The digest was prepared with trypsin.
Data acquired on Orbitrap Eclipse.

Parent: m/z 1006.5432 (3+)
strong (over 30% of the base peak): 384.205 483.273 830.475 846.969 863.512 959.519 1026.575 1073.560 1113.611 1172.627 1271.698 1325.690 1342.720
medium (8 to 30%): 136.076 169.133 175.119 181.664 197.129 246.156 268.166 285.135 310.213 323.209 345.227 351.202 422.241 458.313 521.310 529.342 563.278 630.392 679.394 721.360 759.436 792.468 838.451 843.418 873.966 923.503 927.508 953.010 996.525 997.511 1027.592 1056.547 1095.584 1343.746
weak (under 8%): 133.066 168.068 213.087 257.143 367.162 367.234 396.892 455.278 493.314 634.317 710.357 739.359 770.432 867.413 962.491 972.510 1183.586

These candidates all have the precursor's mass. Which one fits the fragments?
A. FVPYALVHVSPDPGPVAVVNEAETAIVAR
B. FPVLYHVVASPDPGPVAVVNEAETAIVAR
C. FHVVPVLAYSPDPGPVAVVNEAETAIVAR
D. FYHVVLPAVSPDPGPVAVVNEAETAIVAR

C

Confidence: 99%
Explained peaks: 1073.560 = y10, 1172.627 = y11, 846.969 = y17²⁺, 1271.698 = y12, 830.475 = y8, 384.205 = b3, 1325.690 = b12, 483.273 = b4, 1113.611 = b10, 1026.575 = b9, 959.519 = y9, 863.512 = b8, 422.241 = internal PGPVA, 630.392 = y6, 351.202 = internal PGPV, 521.310 = internal PGPVAV, 759.436 = y7, 169.133 = internal VP-CO, 285.135 = b2, 345.227 = y3, 838.451 = b16²⁺, 873.966 = b17²⁺, 953.010 = y19²⁺, 679.394 = b6, 175.119 = y1, 268.166 = internal PVA, 197.129 = internal VP, 136.076 = immonium Y, 458.313 = y4, 529.342 = y5, 996.525 = y20²⁺, 923.503 = b18²⁺, 246.156 = y2, 310.213 = internal PVL, 367.162 = internal PDPG, 213.087 = internal PD, 367.234 = internal PVAV, 455.278 = a4, 257.143 = a2